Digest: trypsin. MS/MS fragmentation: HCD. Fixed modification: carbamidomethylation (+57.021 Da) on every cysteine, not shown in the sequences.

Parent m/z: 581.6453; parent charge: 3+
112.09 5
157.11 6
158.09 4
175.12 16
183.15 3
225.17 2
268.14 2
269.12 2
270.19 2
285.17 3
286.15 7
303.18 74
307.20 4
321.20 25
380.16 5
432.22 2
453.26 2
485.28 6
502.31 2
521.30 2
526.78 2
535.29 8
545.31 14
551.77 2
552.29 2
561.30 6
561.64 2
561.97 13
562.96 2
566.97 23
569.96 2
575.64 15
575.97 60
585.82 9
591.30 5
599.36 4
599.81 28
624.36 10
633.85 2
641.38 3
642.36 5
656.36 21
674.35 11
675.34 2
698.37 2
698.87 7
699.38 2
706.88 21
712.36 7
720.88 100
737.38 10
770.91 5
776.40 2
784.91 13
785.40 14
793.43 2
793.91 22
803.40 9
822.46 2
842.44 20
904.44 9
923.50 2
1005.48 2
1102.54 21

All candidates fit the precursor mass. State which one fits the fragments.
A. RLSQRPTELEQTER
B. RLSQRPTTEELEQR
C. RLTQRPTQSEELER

RLSQRPTTEELEQR, listed as B.

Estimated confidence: 99%
Explained peaks:
112.09  immonium R-NH3
157.11  y1-H2O+
158.09  y1-NH3+
175.12  y1+
270.19  b2+
285.17  y2-H2O+
286.15  y2-NH3+
303.18  y2+
321.20  b5++
432.22  y3+
485.28  b4+
526.78  b9-NH3++
535.29  b9++
545.31  y4+
551.77  y9++
575.64  prec-H2O+++
575.97  prec-NH3+++
591.30  b10-NH3++
599.81  b10++
624.36  b5-NH3+
641.38  b5+
656.36  b11++
674.35  y5+
712.36  b12-NH3++
720.88  b12++
737.38  y12++
776.40  b13-NH3++
784.91  b13++
785.40  y13-NH3++
793.91  y13++
803.40  y6+
822.46  b7-NH3+
904.44  y7+
1005.48  y8+
1102.54  y9+